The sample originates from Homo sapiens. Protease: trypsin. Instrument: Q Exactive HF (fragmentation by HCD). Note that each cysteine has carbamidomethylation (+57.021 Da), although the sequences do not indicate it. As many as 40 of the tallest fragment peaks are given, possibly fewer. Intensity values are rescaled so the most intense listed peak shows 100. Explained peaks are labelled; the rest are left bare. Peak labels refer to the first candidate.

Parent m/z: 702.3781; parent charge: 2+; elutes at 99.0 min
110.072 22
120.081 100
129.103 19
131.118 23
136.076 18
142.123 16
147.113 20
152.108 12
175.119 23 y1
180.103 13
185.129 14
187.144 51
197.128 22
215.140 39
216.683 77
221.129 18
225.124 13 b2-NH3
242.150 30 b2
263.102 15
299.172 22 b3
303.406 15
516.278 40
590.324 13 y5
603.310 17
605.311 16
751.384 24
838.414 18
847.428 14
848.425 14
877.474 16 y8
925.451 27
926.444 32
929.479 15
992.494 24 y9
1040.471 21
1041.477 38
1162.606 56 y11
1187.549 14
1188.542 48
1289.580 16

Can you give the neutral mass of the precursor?
Computed: 1402.742 Da. Method: (m/z − 1.00728) × 2.

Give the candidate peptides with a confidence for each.
IQGLDSSLSLQSR, confident, 99%

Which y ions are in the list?
y1, y5, y8, y9 and y11.